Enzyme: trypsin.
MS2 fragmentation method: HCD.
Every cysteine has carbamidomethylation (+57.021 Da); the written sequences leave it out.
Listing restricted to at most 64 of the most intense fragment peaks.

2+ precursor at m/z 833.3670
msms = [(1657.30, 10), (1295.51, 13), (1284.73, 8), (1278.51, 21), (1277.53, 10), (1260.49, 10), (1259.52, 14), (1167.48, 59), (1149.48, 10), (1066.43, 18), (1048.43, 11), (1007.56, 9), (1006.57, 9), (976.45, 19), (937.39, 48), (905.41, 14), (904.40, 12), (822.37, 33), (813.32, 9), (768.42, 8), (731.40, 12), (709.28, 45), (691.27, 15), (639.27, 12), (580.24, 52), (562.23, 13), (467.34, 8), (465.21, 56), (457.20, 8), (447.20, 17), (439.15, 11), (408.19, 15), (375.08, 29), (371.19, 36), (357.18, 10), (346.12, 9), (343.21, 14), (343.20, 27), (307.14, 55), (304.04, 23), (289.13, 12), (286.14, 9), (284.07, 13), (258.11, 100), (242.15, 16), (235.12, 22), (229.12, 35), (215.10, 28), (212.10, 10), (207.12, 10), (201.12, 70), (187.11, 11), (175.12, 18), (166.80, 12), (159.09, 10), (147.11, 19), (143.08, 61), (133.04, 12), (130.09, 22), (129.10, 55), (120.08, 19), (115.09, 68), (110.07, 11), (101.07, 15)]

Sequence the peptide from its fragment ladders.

The precursor at m/z 833.3670 with charge 2+ has a neutral mass of 1664.719 Da.

Beginning at water plus a proton (19.018), read the y ions from the C-terminus:
y1 147.11: +128.09 = K
y2 307.14: +160.03 = C(+57.02)
y3 408.19: +101.05 = T
y4 465.21: +57.02 = G
y5 580.24: +115.03 = D
y6 709.28: +129.04 = E
y7 822.37: +113.09 = L/I
y8 937.39: +115.02 = D
y9 1066.43: +129.04 = E
y10 1167.48: +101.05 = T
Interval from the last y ion to the full peptide (MH+): 498.25 = an unassigned stretch

We read the b series from the N-terminus, starting from a proton (1.007):
b(n) 143.08: +142.07 = tentatively A + A
b(n) 258.11: +115.03 = D
b(n) 371.19: +113.08 = L/I

Joining the ladders at b 371.19 and y 1167.48: 128.06 = Q

These steps get as far as [142.07]DLQTEDLEDGTCK, leaving the gaps open. L = Leu or Ile.

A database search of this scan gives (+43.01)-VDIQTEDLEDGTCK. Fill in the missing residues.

142.07: (+43.01)-V, 142.074 by calculation
Whole peptide: calculated 1664.720 Da, measured 1664.719.

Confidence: 99%
Explained peaks:
101.07,Imm-Q
115.09,a1
129.10,y1-H2O
130.09,y1-NH3
133.04,Imm-C(cam)
143.08,b1
147.11,y1
201.12,int. DI-CO
229.12,int. DI
242.15,int. IQ
258.11,b2
289.13,y2-H2O
307.14,y2
343.20,a3
346.12,int. TED
357.18,int. DIQ
371.19,b3
408.19,y3
447.20,y4-H2O
465.21,y4
562.23,y5-H2O
580.24,y5
639.27,y11-H2O++
691.27,y6-H2O
709.28,y6
822.37,y7
937.39,y8
1048.43,y9-H2O
1066.43,y9
1149.48,y10-H2O
1167.48,y10
1277.53,y11-H2O
1278.51,y11-NH3